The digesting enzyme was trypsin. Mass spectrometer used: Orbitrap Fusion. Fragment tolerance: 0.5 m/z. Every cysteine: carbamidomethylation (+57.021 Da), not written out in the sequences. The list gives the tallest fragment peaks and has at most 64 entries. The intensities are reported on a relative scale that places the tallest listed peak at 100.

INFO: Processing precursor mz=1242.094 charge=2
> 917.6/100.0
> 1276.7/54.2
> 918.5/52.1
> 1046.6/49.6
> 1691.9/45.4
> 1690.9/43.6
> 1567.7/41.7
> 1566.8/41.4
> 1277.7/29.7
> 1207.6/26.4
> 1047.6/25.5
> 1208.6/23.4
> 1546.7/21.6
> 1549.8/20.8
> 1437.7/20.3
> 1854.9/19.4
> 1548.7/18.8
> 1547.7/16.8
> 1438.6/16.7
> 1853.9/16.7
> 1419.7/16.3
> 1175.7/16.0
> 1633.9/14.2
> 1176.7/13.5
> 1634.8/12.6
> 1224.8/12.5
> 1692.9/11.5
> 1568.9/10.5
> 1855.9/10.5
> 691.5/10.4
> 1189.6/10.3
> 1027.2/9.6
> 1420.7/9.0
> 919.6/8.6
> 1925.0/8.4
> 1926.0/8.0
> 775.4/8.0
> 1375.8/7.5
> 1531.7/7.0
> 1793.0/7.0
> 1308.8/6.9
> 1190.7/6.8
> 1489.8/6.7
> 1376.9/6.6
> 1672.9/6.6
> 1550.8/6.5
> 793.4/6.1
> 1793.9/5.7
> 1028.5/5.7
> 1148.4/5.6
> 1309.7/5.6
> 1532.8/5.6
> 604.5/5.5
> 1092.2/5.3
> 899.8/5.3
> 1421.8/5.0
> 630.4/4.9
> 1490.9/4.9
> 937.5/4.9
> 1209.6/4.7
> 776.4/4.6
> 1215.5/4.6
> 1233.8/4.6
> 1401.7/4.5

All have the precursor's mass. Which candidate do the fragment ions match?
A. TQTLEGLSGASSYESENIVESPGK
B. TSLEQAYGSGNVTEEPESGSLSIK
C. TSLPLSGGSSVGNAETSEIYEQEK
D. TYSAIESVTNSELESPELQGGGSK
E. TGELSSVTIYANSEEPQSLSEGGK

Candidate B, TSLEQAYGSGNVTEEPESGSLSIK. Counting the matched b and y ions gives 3 for A, 23 for B, 1 for C, 2 for D and 1 for E.

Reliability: 0.99
Peak identities: 604.5 = y6 | 691.5 = y7 | 917.6 = y9 | 1046.6 = y10 | 1175.7 = y11 | 1276.7 = y12 | 1375.8 = y13 | 1489.8 = y14 | 1546.7 = y15 | 1633.9 = y16 | 1690.9 = y17 | 1853.9 = y18 | 1925.0 = y19 | 1027.2 = y20++ | 1148.4 = y22++ | 630.4 = b6 | 793.4 = b7 | 937.5 = b9 | 1207.6 = b12 | 1308.8 = b13 | 1437.7 = b14 | 1566.8 = b15 | 1793.0 = b17 | 1672.9 = y17-H2O | 775.4 = b7-H2O | 1189.6 = b12-H2O | 1419.7 = b14-H2O | 1548.7 = b15-H2O | 1549.8 = b15-NH3 | 918.5 = y9 iso1 | 1047.6 = y10 iso1 | 1176.7 = y11 iso1 | 1208.6 = b12 iso1 | 1277.7 = y12 iso1 | 1309.7 = b13 iso1 | 1376.9 = y13 iso1 | 1438.6 = b14 iso1 | 1490.9 = y14 iso1 | 1547.7 = y15 iso1 | 1550.8 = b15-NH3 iso1 | 1567.7 = b15 iso1 | 1634.8 = y16 iso1 | 1691.9 = y17 iso1 | 1793.9 = b17 iso1 | 1854.9 = y18 iso1 | 1926.0 = y19 iso1